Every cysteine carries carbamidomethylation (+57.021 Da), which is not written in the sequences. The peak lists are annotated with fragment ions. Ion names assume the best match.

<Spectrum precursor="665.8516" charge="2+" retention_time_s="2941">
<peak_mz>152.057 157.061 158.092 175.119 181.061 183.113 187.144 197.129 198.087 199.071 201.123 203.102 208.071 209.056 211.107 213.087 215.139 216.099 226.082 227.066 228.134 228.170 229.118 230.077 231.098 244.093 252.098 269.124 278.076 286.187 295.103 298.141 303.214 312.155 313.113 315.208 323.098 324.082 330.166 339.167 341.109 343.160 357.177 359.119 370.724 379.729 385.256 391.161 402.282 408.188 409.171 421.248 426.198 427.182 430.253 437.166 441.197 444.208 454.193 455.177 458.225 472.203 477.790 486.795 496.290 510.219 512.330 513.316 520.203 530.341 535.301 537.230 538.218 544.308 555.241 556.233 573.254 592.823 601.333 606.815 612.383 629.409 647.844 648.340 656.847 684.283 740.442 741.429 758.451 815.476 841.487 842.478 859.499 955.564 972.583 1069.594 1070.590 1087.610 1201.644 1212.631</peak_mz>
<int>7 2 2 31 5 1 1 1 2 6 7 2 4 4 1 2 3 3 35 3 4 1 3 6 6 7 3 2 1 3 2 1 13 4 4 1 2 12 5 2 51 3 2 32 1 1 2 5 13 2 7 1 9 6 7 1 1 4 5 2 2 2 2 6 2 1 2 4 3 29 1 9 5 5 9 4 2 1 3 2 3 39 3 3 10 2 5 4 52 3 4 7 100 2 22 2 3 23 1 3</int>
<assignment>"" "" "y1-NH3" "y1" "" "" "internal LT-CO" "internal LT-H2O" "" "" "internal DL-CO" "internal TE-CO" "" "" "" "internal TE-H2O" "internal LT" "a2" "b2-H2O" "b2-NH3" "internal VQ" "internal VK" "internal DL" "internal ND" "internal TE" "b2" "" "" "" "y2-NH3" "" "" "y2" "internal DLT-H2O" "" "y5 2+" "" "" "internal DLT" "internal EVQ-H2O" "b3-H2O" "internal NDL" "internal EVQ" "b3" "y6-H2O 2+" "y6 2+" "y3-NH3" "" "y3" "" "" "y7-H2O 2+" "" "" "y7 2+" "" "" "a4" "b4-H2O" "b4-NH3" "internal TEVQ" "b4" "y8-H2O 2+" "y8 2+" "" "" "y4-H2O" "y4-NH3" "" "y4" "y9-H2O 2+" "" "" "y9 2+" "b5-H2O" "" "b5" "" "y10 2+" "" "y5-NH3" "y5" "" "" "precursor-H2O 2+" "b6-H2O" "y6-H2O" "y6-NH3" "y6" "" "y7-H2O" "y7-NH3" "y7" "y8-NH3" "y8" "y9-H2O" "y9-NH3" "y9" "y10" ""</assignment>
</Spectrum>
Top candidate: ENDLTEVQVKR [very strong]
Modifications: none
Calculated monoisotopic mass: 1329.6888 Da
Error: -0.1 ppm
Bonds covered: 10 of 10
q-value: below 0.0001
Measured neutral mass: 1329.689 Da

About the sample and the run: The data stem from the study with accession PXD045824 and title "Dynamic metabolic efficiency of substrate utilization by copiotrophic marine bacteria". The study covers Alteromonas macleodii and Ruegeria pomeroyi DSS-3. Sample conditions: strain: DSS-3; material: cells; medium: glucose + acetate. Digest: trypsin. The instrument used was Orbitrap Fusion.